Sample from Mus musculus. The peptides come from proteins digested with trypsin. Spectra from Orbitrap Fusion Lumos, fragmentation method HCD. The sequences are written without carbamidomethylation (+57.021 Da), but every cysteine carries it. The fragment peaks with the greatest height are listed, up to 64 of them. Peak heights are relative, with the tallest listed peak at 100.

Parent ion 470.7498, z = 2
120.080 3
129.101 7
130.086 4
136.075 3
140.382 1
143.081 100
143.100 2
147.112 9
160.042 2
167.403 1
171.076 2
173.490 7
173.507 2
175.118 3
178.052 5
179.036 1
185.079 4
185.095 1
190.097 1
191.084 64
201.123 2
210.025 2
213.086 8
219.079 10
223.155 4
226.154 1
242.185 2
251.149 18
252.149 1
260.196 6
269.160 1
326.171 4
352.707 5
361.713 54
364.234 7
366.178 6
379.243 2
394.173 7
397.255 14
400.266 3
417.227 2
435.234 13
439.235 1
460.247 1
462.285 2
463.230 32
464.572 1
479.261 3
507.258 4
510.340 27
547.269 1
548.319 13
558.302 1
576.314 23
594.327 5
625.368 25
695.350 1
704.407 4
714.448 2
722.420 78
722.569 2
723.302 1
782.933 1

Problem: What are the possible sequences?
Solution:
  SMPDLHLK: 0.99

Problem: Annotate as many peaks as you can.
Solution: 147.11 = y1 | 260.20 = y2 | 397.26 = y3 | 510.34 = y4 | 625.37 = y5 | 722.42 = y6 | 361.71 = y6++ | 219.08 = b2 | 129.10 = y1-H2O | 130.09 = y1-NH3 | 242.19 = y2-H2O | 379.24 = y3-H2O | 704.41 = y6-H2O | 352.71 = y6-H2O++ | 191.08 = a2 | 213.09 = internal PD | 223.16 = internal LH-CO | 251.15 = internal LH | 326.17 = internal PDL | 364.23 = internal LHL | 366.18 = internal DLH | 463.23 = internal PDLH | 479.26 = internal DLHL | 576.31 = internal PDLHL

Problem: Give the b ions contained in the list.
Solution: b2.

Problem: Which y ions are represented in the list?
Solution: y1, y2, y3, y4, y5 and y6.